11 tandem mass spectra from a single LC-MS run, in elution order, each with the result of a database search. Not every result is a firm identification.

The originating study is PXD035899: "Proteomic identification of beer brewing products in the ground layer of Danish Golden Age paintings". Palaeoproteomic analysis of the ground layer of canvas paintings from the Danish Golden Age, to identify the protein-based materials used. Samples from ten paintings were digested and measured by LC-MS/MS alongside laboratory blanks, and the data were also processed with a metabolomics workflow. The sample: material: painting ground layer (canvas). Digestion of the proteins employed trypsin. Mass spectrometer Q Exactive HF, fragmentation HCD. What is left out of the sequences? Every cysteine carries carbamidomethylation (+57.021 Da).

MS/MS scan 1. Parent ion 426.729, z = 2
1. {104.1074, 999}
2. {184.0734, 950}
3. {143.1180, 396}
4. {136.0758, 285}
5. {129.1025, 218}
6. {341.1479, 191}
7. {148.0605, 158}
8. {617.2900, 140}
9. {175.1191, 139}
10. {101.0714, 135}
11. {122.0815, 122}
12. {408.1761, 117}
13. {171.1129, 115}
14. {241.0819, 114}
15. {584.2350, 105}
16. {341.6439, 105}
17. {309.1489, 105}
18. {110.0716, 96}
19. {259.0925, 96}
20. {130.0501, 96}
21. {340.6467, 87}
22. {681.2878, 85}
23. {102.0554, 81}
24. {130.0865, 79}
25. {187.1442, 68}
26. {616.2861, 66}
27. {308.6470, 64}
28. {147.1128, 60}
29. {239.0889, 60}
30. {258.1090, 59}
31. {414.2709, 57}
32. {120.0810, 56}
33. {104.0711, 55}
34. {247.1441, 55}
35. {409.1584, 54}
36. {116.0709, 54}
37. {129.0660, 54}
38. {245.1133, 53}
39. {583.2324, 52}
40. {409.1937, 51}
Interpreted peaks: immonium Y = 136.0758, y1 = 148.0605, immonium Q = 101.0714, y2-NH3 = 259.0925, y1-H2O = 130.0501, immonium E = 102.0554, y2-H2O = 258.1090, b4 = 414.2709
Possible peptides:
1. KIATYQE: toss-up, 55%
2. something unlisted: toss-up, 45%

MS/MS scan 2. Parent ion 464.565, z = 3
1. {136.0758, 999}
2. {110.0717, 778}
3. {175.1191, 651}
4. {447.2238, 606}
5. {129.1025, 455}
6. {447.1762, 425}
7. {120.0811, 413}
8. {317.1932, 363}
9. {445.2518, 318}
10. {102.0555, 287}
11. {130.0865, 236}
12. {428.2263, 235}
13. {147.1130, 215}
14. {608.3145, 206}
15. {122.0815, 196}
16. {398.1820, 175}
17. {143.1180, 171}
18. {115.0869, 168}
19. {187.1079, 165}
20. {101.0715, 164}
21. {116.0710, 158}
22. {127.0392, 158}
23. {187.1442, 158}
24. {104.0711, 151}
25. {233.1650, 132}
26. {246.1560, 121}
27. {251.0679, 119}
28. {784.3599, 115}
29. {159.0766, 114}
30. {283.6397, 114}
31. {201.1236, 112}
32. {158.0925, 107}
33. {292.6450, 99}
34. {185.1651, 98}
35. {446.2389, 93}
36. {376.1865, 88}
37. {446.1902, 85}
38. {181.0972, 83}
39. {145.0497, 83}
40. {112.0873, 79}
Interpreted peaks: immonium Y = 136.0758, immonium H = 110.0717, y1 = 175.1191, y3 = 317.1932, y4 = 445.2518, immonium E = 102.0555, y4-NH3 = 428.2263, y5 = 608.3145, b3 = 398.1820, int. VS = 187.1079, immonium Q = 101.0715, y2 = 246.1560, b7 = 784.3599, int. SA = 159.0766, b5-H2O++ = 283.6397, y1-NH3 = 158.0925, b5++ = 292.6450, immonium R-NH3 = 112.0873
Possible peptides:
1. PYHVSAEYQAAR: near certain, 99%

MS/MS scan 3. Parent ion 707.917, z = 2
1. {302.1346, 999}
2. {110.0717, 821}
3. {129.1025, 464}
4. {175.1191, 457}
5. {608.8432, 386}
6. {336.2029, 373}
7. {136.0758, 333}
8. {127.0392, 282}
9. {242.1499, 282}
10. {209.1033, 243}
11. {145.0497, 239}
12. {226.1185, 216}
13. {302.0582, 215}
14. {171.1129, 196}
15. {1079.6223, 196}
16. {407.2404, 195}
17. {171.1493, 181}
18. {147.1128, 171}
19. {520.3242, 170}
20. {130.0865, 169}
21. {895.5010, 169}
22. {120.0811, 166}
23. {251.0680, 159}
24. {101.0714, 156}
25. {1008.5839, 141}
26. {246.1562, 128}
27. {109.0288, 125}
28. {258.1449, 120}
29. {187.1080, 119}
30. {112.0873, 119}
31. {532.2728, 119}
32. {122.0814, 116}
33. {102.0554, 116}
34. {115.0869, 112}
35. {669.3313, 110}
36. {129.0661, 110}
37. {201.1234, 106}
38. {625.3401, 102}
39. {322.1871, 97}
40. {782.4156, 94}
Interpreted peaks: immonium H = 110.0717, y1-H2O = 129.1025, y10++ = 608.8432, b3 = 336.2029, y9 = 1079.6223, b4 = 407.2404, a2 = 171.1493, y1 = 147.1128, b5 = 520.3242, y1-NH3 = 130.0865, y7 = 895.5010, immonium Q = 101.0714, y8 = 1008.5839, y2-H2O = 258.1449, y4 = 532.2728, y5 = 669.3313, int. HAI = 322.1871, y6 = 782.4156
Possible peptides:
1. VVHAIILHQQQ(deam)K: toss-up, 45%
2. VVHAIILHQ(deam)QQK: long shot, 30%
3. VVHAIILHQQ(deam)QK: long shot, 25%

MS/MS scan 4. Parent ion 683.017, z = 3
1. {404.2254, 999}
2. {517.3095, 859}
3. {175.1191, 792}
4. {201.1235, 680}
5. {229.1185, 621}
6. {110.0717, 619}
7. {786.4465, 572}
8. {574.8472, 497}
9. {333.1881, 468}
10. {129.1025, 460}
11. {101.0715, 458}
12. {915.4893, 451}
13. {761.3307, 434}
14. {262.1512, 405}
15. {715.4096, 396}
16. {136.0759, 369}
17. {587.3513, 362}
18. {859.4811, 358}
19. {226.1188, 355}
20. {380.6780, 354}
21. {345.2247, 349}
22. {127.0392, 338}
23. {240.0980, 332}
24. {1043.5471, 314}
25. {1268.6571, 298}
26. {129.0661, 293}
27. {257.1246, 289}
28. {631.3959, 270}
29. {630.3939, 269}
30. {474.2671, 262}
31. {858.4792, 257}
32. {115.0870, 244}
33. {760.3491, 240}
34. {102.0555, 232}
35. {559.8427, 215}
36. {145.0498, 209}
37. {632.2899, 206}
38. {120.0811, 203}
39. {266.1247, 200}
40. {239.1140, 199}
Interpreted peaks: y1 = 175.1191, immonium H = 110.0717, y7 = 786.4465, a1 = 101.0715, y8 = 915.4893, b6-NH3 = 761.3307, y6 = 715.4096, y5 = 587.3513, int. QP = 226.1188, b6-H2O++ = 380.6780, y3 = 345.2247, b2-NH3 = 240.0980, y9 = 1043.5471, y11 = 1268.6571, b2 = 257.1246, y4 = 474.2671, b6-H2O = 760.3491, immonium E = 102.0555, b5-H2O = 632.2899, int. QH = 266.1247, b2-H2O = 239.1140
Possible peptides:
1. QQQQHQPQQEAQLEGLR with an M+1 precursor: near certain, 99%

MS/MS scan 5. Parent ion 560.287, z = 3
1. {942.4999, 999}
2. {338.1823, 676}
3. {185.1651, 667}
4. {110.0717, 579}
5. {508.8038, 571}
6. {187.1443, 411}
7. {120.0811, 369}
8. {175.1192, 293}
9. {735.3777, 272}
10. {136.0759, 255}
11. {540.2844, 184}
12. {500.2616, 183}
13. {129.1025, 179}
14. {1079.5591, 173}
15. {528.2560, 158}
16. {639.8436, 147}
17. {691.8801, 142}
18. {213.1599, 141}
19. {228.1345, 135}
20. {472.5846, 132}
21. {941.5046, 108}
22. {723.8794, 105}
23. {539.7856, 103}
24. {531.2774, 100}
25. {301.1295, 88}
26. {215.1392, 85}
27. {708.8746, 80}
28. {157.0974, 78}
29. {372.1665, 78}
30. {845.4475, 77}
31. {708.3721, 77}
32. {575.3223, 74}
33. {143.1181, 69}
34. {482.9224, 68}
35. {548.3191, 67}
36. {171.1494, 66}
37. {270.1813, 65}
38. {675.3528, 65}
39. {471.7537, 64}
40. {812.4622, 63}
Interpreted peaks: y2 = 338.1823, immonium H = 110.0717, immonium F = 120.0811, y1 = 175.1192, immonium Y = 136.0759, y11++ = 639.8436, y12+++ = 472.5846, y12++ isotope = 708.8746, a3 = 372.1665, y12++ = 708.3721, y10++ = 575.3223
Possible peptides:
1. FDHELLRGSIGDYR with an M+1 precursor: likely, 80%
2. FDHELIRGSIGDYR with an M+1 precursor: long shot, 10%

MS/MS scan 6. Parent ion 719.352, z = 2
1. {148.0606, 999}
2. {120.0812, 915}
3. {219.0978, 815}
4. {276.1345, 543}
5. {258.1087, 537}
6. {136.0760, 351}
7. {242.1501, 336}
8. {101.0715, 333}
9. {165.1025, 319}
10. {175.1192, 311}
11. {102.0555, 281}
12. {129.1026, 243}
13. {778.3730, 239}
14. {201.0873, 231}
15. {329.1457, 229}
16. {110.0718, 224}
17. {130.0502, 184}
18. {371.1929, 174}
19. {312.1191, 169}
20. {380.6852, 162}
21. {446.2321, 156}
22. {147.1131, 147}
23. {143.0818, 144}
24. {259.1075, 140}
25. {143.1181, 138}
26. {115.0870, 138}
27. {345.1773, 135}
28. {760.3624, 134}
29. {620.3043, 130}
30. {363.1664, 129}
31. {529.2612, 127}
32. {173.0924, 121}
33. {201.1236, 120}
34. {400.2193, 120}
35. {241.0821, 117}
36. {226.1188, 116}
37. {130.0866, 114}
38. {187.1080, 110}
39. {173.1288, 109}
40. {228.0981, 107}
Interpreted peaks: y1 = 148.0606, immonium F = 120.0812, y2 = 219.0978, b2 = 276.1345, int. QE = 258.1087, int. LQ = 242.1501, immonium Q = 101.0715, immonium E = 102.0555, b8 = 778.3730, y2-H2O = 201.0873, int. QEA = 329.1457, y1-H2O = 130.0502, int. LQE = 371.1929, int. AA = 143.0818, b2-NH3 = 259.1075, int. AA-CO = 115.0870, int. SSAV = 345.1773, b8-H2O = 760.3624, b6 = 620.3043, b3 = 363.1664, int. SALQ = 400.2193, int. VS = 187.1080
Possible peptides:
1. FQSSAVSALQEAAE: very likely, 90%

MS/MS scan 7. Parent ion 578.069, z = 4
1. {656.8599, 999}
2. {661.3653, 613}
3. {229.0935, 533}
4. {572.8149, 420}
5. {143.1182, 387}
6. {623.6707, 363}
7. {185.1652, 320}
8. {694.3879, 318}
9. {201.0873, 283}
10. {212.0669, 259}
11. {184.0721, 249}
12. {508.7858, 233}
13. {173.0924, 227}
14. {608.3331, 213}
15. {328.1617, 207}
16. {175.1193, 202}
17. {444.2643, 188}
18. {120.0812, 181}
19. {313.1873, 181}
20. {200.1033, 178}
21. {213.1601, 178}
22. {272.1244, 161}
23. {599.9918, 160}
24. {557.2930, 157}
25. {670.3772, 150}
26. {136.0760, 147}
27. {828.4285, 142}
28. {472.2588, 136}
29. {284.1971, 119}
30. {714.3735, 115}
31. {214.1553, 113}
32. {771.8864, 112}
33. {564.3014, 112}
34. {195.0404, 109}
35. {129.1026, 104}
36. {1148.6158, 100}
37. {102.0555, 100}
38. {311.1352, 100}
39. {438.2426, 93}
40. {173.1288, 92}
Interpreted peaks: y12++ = 656.8599, y18+++ = 661.3653, b2 = 229.0935, y10++ = 572.8149, y17+++ = 623.6707, int. VI-CO = 185.1652, y19+++ = 694.3879, b2-NH3 = 212.0669, y9++ = 508.7858, y11++ = 608.3331, b3 = 328.1617, y1 = 175.1193, y8++ = 444.2643, immonium F = 120.0812, int. AQ = 200.1033, int. VI = 213.1601, y16+++ = 599.9918, y15++ = 828.4285, int. VIA = 284.1971, y13++ = 714.3735, int. AK(me) = 214.1553, y14++ = 771.8864, y10-NH3++ = 564.3014, immonium E = 102.0555, b3-NH3 = 311.1352, y12+++ = 438.2426
Possible peptides:
1. NNVIAK(me)LDDPAQELAFGRPAR: very likely, 85%
2. something unlisted: long shot, 15%

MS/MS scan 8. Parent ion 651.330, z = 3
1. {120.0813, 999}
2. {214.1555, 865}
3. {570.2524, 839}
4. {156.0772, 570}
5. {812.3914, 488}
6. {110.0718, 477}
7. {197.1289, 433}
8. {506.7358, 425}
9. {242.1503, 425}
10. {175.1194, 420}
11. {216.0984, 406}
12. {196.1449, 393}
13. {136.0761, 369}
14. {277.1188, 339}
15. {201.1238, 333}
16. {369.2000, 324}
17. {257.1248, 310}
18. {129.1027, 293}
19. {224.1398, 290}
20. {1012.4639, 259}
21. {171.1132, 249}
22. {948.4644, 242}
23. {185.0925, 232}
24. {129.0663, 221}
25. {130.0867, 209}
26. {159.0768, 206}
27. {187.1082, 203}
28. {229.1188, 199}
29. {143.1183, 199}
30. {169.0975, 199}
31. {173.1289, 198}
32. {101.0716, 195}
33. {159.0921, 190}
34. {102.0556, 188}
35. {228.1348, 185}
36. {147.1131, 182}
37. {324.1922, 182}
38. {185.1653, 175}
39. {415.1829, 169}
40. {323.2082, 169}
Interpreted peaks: immonium H = 110.0718, y10++ = 506.7358, y1 = 175.1194, b3 = 216.0984, y3 = 369.2000, y10 = 1012.4639, y10-CH4SO = 948.4644, b2 = 159.0768, int. GGL = 228.1348
Possible peptides:
1. TGGLGDVLGGLPAAM(ox)AAN(deam)GHR: likely, 80%
2. something unlisted: long shot, 20%

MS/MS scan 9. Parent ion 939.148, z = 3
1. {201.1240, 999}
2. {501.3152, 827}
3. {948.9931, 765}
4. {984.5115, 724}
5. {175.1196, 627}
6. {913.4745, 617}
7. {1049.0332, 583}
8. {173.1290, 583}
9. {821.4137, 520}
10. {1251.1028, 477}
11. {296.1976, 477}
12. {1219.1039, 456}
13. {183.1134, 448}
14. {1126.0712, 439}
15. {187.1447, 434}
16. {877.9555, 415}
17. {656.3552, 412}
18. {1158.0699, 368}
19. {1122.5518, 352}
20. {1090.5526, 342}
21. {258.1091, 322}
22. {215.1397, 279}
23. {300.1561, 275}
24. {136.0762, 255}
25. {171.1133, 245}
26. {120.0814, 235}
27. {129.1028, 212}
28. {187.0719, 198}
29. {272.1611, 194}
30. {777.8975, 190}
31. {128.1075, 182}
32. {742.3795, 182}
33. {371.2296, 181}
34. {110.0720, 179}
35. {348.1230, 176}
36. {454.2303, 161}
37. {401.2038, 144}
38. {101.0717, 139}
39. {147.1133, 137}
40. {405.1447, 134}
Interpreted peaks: b2 = 201.1240, y5 = 501.3152, y19++ = 948.9931, y20++ = 984.5115, y1 = 175.1196, y18++ = 913.4745, y21++ = 1049.0332, a2 = 173.1290, y16++ = 821.4137, y25++ = 1251.1028, b3-H2O = 296.1976, y25-CH4SO++ = 1219.1039, b2-H2O = 183.1134, y23-CH4SO++ = 1126.0712, int. TI-CO = 187.1447, y17++ = 877.9555, y12++ = 656.3552, y23++ = 1158.0699, y22++ = 1122.5518, y22-CH4SO++ = 1090.5526, int. GEA = 258.1091, int. TI = 215.1397, int. IGE = 300.1561, int. IG = 171.1133, int. GE = 187.0719, int. TIG = 272.1611, y15++ = 777.8975, y14++ = 742.3795, b4 = 371.2296, int. EAM(ox) = 348.1230, int. TIGE = 401.2038, int. GEAM(ox) = 405.1447
Possible peptides:
1. VTIGEAM(ox)EAAALSAGDRPLEEADAAAIR with an M+1 precursor: near certain, 99%

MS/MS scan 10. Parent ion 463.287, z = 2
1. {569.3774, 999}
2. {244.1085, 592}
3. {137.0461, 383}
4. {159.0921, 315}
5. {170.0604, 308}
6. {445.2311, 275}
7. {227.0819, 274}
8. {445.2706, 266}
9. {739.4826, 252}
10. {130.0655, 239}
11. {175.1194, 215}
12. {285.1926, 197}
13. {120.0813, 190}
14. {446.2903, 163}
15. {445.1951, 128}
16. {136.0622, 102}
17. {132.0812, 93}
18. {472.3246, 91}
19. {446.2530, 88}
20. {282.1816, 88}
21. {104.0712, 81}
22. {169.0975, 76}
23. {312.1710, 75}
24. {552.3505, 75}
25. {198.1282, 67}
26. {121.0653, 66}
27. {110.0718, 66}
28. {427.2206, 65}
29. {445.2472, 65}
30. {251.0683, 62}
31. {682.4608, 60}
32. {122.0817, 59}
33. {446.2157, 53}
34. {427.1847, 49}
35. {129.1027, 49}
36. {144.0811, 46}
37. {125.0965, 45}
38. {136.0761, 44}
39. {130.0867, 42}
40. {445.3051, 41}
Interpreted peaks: y5 = 569.3774, b2 = 244.1085, immonium W = 159.0921, y7 = 739.4826, y1 = 175.1194, y5++ = 285.1926, y4 = 472.3246, int. IPA = 282.1816, int. PA = 169.0975, y5-NH3 = 552.3505, y6 = 682.4608
Possible peptides:
1. WGIPALLR: near certain, 99%

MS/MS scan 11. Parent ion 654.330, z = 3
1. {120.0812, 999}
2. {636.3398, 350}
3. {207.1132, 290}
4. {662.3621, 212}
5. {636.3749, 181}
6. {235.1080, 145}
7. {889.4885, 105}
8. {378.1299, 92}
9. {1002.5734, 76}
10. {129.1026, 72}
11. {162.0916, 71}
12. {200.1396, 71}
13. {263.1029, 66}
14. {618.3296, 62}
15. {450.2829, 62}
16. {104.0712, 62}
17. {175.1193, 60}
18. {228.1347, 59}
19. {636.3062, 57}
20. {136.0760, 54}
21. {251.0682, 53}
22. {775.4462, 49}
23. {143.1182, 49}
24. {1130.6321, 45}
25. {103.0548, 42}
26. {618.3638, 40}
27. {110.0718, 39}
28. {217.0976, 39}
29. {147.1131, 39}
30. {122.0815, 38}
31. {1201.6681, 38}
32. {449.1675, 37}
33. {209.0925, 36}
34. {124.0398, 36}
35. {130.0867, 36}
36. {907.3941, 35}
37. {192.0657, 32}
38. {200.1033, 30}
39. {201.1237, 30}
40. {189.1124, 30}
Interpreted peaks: immonium F = 120.0812, a2 = 207.1132, y5 = 662.3621, b2 = 235.1080, y7 = 889.4885, int. FDD = 378.1299, y8 = 1002.5734, y1-H2O = 129.1026, int. LN-CO = 200.1396, int. FD = 263.1029, y3 = 450.2829, int. LN = 228.1347, y6 = 775.4462, y9 = 1130.6321, b2-H2O = 217.0976, y1 = 147.1131, y10 = 1201.6681, int. DDFA = 449.1675, y1-NH3 = 130.0867, int. AQ = 200.1033
Possible peptides:
1. FSFDDFAQLNLPDRFK with an M+1 precursor: near certain, 99%